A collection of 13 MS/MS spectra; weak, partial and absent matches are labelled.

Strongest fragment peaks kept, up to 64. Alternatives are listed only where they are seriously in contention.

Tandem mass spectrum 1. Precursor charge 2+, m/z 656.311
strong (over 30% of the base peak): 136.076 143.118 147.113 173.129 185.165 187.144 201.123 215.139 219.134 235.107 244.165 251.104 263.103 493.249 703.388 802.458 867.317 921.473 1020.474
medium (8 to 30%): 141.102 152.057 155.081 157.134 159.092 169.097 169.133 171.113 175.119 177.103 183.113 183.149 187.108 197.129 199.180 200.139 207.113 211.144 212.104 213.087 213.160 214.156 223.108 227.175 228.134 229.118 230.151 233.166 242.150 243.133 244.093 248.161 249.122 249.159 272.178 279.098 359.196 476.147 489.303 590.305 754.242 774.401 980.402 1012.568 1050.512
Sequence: YDC[Carbamidomethyl]GEEILITV
Confidence in the match: 99%
PTMs: carbamidomethylation on C3
Calculated mass: 1310.6064 Da
From protein: Eukaryotic translation initiation factor 5A-1 (Eif5a, P63242)
Peptide ends: one end was not made by the enzyme
Peak identities: Y immonium 136.076 | y2-H2O 201.123 | y2 219.134 | a2 251.104 | b2 279.098 | int C[Carbamidomethyl]GEE 476.147 | b7 867.317 | b8 980.402

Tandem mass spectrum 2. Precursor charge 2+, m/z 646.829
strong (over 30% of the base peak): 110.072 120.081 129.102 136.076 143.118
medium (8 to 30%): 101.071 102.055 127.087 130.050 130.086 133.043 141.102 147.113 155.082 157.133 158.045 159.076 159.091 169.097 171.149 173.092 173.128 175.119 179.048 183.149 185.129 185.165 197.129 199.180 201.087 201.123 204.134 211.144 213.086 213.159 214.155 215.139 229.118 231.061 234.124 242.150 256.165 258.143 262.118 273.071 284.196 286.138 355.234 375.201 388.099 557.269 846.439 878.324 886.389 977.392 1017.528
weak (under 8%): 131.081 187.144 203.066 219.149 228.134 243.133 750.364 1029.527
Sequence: EAFVVE[Carbamidomethyl]EWVK
Confidence in the match: 20%
Other possibilities: EAFVVEE[Carbamidomethyl]WVK (confidence 20%)
Peak identities (best match): a1 102.055 | F immonium 120.081 | y1-H2O 129.102 | y1-NH3 130.086 | y1 147.113 | W immonium 159.091 | a2 173.092 | b2 201.087 | y6 846.439

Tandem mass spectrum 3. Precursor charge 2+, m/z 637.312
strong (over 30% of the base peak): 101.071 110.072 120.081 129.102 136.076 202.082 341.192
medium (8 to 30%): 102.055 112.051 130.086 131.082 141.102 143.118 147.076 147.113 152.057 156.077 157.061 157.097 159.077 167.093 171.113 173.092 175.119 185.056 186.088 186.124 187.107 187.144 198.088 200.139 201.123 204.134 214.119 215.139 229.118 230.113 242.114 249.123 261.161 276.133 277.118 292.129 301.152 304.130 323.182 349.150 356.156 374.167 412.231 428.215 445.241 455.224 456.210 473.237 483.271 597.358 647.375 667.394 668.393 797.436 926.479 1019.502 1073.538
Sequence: SNFEEALAAH[Carbamidomethyl]K
Confidence in the match: 75%
Peak identities: E immonium 102.055 | H immonium 110.072 | F immonium 120.081 | y1-H2O 129.102 | y1-NH3 130.086 | y1 147.113 | b2-NH3 185.056 | b2 202.082 | y2-H2O 323.182 | y2 341.192 | b3 349.150 | y3 412.231 | y4 483.271 | y6 667.394

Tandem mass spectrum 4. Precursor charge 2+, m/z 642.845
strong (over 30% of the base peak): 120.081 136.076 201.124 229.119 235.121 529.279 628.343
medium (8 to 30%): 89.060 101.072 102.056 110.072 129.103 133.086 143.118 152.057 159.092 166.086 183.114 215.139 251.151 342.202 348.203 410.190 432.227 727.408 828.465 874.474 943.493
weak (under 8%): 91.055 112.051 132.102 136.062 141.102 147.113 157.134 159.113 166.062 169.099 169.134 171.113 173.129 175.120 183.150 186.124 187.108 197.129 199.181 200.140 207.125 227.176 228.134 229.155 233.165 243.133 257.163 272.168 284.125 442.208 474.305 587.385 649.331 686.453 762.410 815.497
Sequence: DLLDSVLPHLY
Confidence in the match: 95%
PTMs: none
Calculated mass: 1283.6762 Da
From protein: Cullin-associated NEDD8-dissociated protein 1 (Cand1, Q6ZQ38)
Peptide ends: one end was not made by the enzyme
Peak identities: H immonium 110.072 | Y immonium 136.076 | a2 201.124 | b2 229.119 | b3 342.202 | int LPH 348.203 | y3 432.227 | y4 529.279 | y7 828.465 | y8 943.493

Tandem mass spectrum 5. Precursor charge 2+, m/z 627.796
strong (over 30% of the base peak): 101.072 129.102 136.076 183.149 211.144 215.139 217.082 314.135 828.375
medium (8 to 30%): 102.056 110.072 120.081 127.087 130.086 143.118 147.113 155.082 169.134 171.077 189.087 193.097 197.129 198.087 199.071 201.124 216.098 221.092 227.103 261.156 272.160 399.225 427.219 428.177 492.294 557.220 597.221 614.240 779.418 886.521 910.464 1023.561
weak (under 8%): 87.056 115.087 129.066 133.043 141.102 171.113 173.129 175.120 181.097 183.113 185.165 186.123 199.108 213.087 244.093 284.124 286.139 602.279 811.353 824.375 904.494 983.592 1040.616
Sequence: SEPIPESNEGPV
Confidence in the match: 99%
PTMs: none
Calculated mass: 1253.5776 Da
From protein: Protein disulfide-isomerase A3 (Pdia3, P27773)
Peptide ends: one end was not made by the enzyme
Peak identities: N immonium 87.056 | E immonium 102.056 | a2 189.087 | y2-H2O 197.129 | b2-H2O 199.071 | y2 215.139 | b2 217.082 | y3 272.160 | int EGP 284.124 | a3 286.139 | b3 314.135 | a4 399.225 | b4 427.219 | int PESN 428.177 | int PESNE 557.220 | y6 602.279 | int PESNEG 614.240 | y8-NH3 811.353 | y8 828.375

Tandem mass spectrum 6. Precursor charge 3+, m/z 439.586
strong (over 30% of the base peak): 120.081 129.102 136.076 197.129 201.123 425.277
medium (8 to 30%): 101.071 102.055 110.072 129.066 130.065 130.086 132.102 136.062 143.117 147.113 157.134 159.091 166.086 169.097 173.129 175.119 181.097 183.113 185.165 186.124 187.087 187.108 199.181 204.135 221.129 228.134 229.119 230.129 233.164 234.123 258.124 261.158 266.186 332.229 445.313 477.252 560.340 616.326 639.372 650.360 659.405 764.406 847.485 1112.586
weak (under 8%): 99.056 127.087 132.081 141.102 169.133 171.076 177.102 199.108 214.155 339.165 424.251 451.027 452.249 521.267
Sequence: QIDLSTVDLK[Carbamidomethyl]K
Confidence in the match: 40%
Peak identities: a1 101.071 | y1-H2O 129.102 | y1-NH3 130.086 | y1 147.113 | a2 214.155 | y2 332.229 | b3-H2O 339.165 | y7(2+) 424.251 | y3 445.313 | b4-H2O 452.249 | y4 560.340 | y5 659.405 | y7 847.485

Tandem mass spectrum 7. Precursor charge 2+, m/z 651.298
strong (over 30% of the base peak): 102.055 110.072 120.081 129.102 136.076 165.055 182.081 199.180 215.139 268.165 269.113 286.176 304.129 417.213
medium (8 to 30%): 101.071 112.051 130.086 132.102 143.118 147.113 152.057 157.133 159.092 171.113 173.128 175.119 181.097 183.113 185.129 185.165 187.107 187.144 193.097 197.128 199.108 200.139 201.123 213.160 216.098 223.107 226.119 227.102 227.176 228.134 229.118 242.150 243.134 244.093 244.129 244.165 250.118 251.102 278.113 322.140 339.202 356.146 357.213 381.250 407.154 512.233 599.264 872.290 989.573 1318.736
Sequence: YGTISPEEGVSY
Confidence in the match: 70%
Peak identities: E immonium 102.055 | Y immonium 136.076 | y1 182.081 | a2 193.097 | int GVS-H2O 226.119 | int GVS 244.129 | y2-H2O 251.102 | y2 269.113 | b3-H2O 304.129 | b3 322.140 | int PEE 356.146 | b4-H2O 417.213 | int PEEGV 512.233 | int PEEGVS 599.264

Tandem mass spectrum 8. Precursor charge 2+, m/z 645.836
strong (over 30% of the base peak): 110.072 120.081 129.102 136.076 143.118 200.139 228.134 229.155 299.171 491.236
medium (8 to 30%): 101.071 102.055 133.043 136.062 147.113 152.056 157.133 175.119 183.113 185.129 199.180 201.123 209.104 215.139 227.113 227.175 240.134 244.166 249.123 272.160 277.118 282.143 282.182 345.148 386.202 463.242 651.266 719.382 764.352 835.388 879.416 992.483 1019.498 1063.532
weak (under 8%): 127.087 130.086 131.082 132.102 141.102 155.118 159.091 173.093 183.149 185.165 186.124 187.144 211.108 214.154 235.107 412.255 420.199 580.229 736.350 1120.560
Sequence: NLALC[Carbamidomethyl]PANHAPL
Confidence in the match: 99%
PTMs: carbamidomethylation on C5
Calculated mass: 1289.6550 Da
Peptide ends: one end was not made by the enzyme
Peak identities: H immonium 110.072 | y1 132.102 | C(cam) immonium 133.043 | a2 200.139 | b2-NH3 211.108 | b2 228.134 | y2 229.155 | b3-NH3 282.143 | y3-H2O 282.182 | b3 299.171 | b4 412.255 | int PANH 420.199 | int PANHA 491.236 | y7 719.382 | y8 879.416 | y10 1063.532

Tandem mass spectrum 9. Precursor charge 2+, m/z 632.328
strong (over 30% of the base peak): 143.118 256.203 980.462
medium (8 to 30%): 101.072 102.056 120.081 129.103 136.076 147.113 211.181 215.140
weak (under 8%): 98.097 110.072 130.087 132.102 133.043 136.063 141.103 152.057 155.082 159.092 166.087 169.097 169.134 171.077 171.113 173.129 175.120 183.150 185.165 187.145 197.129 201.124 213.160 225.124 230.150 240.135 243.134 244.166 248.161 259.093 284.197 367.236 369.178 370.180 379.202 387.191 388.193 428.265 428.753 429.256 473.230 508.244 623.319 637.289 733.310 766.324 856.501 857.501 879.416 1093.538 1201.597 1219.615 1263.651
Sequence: [Carbamidomethyl]-LITLEEEMTK
Confidence in the match: 85%
PTMs: carbamidomethylation on the N-terminus
Calculated mass: 1262.6428 Da
From protein: Protein disulfide-isomerase (P4hb, P09103)
Peak identities: E immonium 102.056 | y1-H2O 129.103 | y1-NH3 130.087 | a1 143.118 | y1 147.113 | b1 171.113 | int IT-CO 187.145 | int IT-H2O 197.129 | int IT 215.140 | int LE-H2O 225.124 | y2-H2O 230.150 | int LE 243.134 | y2 248.161 | a2 256.203 | int EE 259.093 | b2 284.197 | b3-H2O 367.236 | y3 379.202 | y4 508.244 | parent-H2O(2+) 623.319 | y5 637.289 | y6 766.324 | y7 879.416 | y8 980.462 | y9 1093.538 | parent 1263.651

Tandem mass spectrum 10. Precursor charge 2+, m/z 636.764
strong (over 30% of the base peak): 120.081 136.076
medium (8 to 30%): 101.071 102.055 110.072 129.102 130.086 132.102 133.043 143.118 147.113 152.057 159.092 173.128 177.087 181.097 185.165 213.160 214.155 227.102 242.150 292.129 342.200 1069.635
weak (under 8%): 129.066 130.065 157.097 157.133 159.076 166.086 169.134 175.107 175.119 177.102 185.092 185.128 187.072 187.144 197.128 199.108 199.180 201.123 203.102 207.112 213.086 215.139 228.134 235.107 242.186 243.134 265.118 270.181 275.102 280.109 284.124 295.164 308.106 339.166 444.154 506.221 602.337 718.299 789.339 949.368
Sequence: YQVDPDAC[Carbamidomethyl]FSA
Confidence in the match: 90%
PTMs: carbamidomethylation on C8
Calculated mass: 1271.5129 Da
From protein: Non-selective voltage-gated ion channel VDAC1 (Vdac1, Q60932)
Peptide ends: one end was not made by the enzyme
Peak identities: Q immonium 101.071 | F immonium 120.081 | C(cam) immonium 133.043 | Y immonium 136.076 | y2-H2O 159.076 | y2 177.087 | b2-NH3 275.102 | int PDA 284.124 | b2 292.129 | int PDAC[Carbamidomethyl] 444.154 | b4 506.221 | b6 718.299 | b7 789.339 | b8 949.368

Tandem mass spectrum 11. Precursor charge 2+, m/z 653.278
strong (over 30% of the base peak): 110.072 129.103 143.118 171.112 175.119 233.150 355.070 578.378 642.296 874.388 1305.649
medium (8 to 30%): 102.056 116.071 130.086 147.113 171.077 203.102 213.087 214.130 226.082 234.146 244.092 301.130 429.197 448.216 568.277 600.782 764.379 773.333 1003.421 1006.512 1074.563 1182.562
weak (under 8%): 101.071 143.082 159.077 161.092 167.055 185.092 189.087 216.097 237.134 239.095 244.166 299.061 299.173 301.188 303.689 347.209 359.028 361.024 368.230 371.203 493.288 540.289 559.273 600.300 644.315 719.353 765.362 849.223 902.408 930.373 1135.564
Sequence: STNETMGHSADR
Confidence in the match: 99%
PTMs: none
Calculated mass: 1304.5415 Da
From protein: Trifunctional enzyme subunit beta, mitochondrial (Hadhb, Q99JY0)
Peptide ends: one end was not made by the enzyme
Peak identities: E immonium 102.056 | H immonium 110.072 | a2 161.092 | b2-H2O 171.077 | y1 175.119 | b2 189.087 | y4 448.216 | y6 642.296 | y7 773.333 | y8 874.388 | y9 1003.421

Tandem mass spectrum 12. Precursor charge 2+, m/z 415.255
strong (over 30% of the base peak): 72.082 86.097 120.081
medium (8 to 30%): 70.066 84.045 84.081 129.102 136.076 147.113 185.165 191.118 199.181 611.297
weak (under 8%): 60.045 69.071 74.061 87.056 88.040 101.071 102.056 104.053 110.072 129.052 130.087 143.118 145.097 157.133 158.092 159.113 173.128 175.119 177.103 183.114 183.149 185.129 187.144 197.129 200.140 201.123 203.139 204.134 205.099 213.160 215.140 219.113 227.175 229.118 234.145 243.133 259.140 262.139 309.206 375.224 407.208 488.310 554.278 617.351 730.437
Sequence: VLELLDK
Confidence in the match: 90%
PTMs: none
Calculated mass: 828.4957 Da
Peak identities: V immonium 72.082 | E-H2O immonium 84.045 | K-NH3 immonium 84.081 | L/I immonium 86.097 | D immonium 88.040 | E immonium 102.056 | y1-H2O 129.102 | y1-NH3 130.087 | y1 147.113 | a2 185.165 | b2 213.160 | y2 262.139 | y3 375.224 | y4 488.310 | y5 617.351 | y6 730.437

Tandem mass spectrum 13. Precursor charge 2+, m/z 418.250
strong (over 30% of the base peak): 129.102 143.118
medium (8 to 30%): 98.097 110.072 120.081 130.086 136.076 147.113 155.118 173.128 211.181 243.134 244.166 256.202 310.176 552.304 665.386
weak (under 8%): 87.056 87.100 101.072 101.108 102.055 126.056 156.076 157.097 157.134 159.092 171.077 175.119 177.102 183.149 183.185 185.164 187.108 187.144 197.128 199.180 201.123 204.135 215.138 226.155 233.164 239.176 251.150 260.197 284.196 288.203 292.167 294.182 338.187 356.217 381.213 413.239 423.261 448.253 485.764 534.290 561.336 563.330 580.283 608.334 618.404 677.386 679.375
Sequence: AVLEYLK
Confidence in the match: 98%
PTMs: none
Calculated mass: 834.4851 Da
From protein: Moesin (Msn, P26041)
Peptide ends: one end was not made by the enzyme
Peak identities: K immonium 101.108 | E immonium 102.055 | y1-H2O 129.102 | y1-NH3 130.086 | Y immonium 136.076 | a2 143.118 | y1 147.113 | int LE-CO 215.138 | int LE 243.134 | a3 256.202 | y2 260.197 | b3 284.196 | b4 413.239 | y3 423.261 | y4-H2O 534.290 | y4 552.304 | y5 665.386

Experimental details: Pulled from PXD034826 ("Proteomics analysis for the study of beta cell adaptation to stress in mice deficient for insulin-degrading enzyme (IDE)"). The sample derives from Mus musculus. Protein cleavage by trypsin. Instrument for these spectra: timsTOF. These are deconvoluted peaks, so an ion of higher charge, the precursor included, can appear at its 1+ m/z.